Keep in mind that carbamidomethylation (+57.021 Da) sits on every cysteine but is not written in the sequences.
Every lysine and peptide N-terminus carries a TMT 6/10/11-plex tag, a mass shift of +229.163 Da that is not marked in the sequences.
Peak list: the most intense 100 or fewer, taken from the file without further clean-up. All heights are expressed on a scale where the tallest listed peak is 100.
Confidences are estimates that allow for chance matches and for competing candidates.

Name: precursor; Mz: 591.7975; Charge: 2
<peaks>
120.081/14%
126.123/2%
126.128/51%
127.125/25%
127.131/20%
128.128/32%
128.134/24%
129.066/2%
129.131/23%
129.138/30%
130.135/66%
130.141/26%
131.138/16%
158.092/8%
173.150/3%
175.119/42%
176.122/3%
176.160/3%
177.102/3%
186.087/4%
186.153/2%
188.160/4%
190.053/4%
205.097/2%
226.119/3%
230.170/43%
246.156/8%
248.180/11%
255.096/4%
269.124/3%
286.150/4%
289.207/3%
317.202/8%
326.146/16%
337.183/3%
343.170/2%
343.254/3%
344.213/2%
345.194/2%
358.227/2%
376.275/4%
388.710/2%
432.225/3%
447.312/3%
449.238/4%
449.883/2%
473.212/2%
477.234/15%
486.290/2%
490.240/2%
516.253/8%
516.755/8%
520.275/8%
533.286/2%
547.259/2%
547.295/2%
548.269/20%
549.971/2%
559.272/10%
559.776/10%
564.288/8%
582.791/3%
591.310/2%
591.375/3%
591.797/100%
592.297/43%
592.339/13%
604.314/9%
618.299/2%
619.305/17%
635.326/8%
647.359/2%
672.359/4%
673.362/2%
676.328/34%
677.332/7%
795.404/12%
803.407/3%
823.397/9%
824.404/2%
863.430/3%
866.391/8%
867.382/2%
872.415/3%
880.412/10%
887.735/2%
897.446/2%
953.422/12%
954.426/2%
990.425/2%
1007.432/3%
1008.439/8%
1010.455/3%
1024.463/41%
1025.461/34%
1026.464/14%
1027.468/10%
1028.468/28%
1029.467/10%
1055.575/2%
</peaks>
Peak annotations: 175.119 is y1 +R | 564.288 is y5 | 635.326 is y6 +A | 866.391 is y8 +CA | 317.202 is b1 +S | 477.234 is b2 +C | 548.269 is b3 +A | 619.305 is b4 +A | 676.328 is b5 +G | 823.397 is b6 +F | 880.412 is b7 +G | 158.092 is y1-NH3 | 286.150 is y2-NH3 | 343.170 is y3-NH3 | 490.240 is y4-NH3 | 547.259 is y5-NH3 | 618.299 is y6-NH3 | 289.207 is a1 | 449.238 is a2 | 520.275 is a3 | 591.310 is a4 | 795.404 is a6 | 582.791 is precursor-H2O 2+ | 591.797 is precursor 2+ | 120.081 is immonium F | 230.170 is intact tag | 126.123 is reporter ion | 126.128 is reporter ion | 127.125 is reporter ion | 127.131 is reporter ion | 128.128 is reporter ion | 128.134 is reporter ion | 129.131 is reporter ion | 129.138 is reporter ion | 130.135 is reporter ion | 130.141 is reporter ion | 131.138 is reporter ion | 176.122 is y1 isotope | 592.297 is precursor 2+ isotope | 677.332 is b5 isotope | 824.404 is b6 isotope
Best hit: SCAAGFGQR
Probability: 0.99
Other possibilities: n/a
Modifications: only the fixed ones
Calculated monoisotopic mass: 1181.5814 Da
Precursor mass error: -0.8 ppm
Backbone bonds with an ion: 8 of 8
Observed mass: 1181.580 Da
Peptide ends: one end was not made by the enzyme

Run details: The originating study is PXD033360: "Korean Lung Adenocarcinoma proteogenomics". The specimen is from Homo sapiens. Conditions of this sample: material: lung tissue; clinical group: never-smoker lung adenocarcinoma without EGFR or ALK alteration; extract: tryptic peptides, high-pH reversed-phase fraction, global proteome; fraction: 12. Digest: trypsin. The measurements used Q Exactive as the mass spectrometer and HCD for fragmentation.